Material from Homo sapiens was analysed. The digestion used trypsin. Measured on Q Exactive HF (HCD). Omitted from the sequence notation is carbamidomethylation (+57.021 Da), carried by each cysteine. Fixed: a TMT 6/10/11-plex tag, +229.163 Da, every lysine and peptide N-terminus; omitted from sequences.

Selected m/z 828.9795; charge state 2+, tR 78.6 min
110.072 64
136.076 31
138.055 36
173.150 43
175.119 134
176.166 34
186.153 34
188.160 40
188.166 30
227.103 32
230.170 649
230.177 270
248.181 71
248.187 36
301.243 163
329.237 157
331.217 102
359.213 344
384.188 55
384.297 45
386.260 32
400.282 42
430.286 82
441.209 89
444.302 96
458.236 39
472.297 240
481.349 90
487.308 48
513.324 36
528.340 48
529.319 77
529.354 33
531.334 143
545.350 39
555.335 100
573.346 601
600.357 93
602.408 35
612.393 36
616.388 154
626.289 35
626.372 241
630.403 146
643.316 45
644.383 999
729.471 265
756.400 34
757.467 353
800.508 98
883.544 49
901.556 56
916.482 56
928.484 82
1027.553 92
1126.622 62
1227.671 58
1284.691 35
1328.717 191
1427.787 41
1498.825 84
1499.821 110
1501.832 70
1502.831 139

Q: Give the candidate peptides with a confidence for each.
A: {"VTTVVATLGQGPER": "high"}

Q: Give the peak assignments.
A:
- 175.119: y1
- 458.236: y4
- 643.316: y6
- 756.400: y7
- 928.484: y9
- 1027.553: y10
- 1126.622: y11
- 1227.671: y12
- 1328.717: y13
- 329.237: b1
- 430.286: b2
- 531.334: b3
- 630.403: b4
- 729.471: b5
- 800.508: b6
- 901.556: b7
- 384.188: y3-NH3
- 441.209: y4-NH3
- 626.289: y6-NH3
- 513.324: b3-H2O
- 612.393: b4-H2O
- 883.544: b7-H2O
- 301.243: a1
- 602.408: a4
- 230.170: cleaved tag